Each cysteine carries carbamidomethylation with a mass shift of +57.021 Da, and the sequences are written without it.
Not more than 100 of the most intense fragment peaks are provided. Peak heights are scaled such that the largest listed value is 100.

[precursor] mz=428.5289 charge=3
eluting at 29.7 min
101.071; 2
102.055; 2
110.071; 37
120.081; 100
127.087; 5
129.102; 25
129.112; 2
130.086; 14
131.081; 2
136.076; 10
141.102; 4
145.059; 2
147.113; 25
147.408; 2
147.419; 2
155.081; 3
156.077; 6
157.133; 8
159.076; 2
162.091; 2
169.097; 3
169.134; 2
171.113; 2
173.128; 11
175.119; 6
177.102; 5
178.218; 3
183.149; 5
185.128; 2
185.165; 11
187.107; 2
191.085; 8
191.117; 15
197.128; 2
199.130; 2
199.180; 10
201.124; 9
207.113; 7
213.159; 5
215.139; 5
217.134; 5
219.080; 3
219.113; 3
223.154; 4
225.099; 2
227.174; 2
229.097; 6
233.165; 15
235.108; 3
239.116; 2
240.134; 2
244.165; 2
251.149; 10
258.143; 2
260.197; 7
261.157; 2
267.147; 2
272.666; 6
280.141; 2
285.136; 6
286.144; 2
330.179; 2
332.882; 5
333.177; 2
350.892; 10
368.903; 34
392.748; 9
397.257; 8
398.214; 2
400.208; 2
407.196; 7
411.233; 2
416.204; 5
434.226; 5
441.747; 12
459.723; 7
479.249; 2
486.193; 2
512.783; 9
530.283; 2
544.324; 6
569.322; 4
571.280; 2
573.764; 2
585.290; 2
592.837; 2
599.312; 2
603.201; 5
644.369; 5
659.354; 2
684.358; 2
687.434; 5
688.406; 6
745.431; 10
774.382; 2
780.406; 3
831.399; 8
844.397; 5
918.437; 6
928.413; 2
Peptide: M(ox)AFSGDDFHIK
Reliability: very strong
Chemical formula: C57H82N14O18S
Theoretical neutral mass: 1282.5652 Da
Mass error: -0.3 ppm
Backbone bonds with an ion: 9 of 10
Precursor neutral mass: 1282.565 Da
Specificity: one end was not made by the enzyme
Assignments:
  120.081 Imm-F
  110.071 Imm-H
  129.102 y(1)-H2O
  147.113 y(1)
  130.086 y(1)-NH3
  191.085 a(2)
  831.399 y(7)
  397.257 y(3)
  407.196 y(7)-H2O++
  459.723 y(8)++
  260.197 y(2)
  272.666 y(4)++
  918.437 y(8)
  544.324 y(4)
  416.204 y(7)++
  219.080 b(2)
  155.081 b(2)-CH4SO
  398.214 internal-FHI
  774.382 y(6)
  659.354 y(5)
  330.179 y(5)++
  199.130 y(3)++

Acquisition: The sample: run type: standard; material: synthetic tryptic peptide pool. Setup: Orbitrap Fusion ETD, HCD. Sample: chemically synthesised peptides.